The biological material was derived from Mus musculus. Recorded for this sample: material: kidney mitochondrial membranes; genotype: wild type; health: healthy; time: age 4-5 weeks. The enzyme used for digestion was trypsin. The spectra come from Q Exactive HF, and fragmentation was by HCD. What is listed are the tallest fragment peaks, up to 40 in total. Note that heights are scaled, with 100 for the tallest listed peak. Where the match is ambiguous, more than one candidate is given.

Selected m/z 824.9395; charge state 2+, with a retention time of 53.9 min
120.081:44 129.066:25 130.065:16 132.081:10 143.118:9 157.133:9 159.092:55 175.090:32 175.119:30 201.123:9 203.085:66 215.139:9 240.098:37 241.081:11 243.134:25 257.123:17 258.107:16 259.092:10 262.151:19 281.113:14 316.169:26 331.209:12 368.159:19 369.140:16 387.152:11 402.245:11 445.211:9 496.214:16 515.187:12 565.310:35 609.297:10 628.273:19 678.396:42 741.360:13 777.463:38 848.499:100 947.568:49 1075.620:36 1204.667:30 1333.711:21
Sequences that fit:
* MAIEEQVAVIYAGVR (99%)
Chemical formula: C73H121N19O22S
Theoretical neutral mass: 1647.8654 Da
Mass error: -0.6 ppm
Matched intensity: 70%
Cleavages seen: 12 of 14
Source protein: ATP synthase F(1) complex subunit alpha, mitochondrial (Atp5f1a, Q03265)
Position in protein: 479-493
Taxon: Mus musculus
Measured neutral mass: 1647.864 Da
Specificity: one end was not made by the enzyme
Stretches of unproven order: M1-A2, G13-V14
Peak labels: {"y8": 848.499, "b2": 203.085, "y9": 947.568, "y6": 678.396, "y7": 777.463, "int EQ-H2O": 240.098, "y10": 1075.620, "y5": 565.310, "a2": 175.090, "y11": 1204.667, "y1": 175.119, "b3": 316.169, "int IE": 243.134, "int AG": 129.066, "y12": 1333.711, "int EEQ-H2O": 369.140, "int EQ": 258.107, "y3": 331.209, "int EE-H2O": 241.081, "int EEQ": 387.152, "y4": 402.245, "int EE": 259.092, "int IE-CO": 215.139, "b4": 445.211}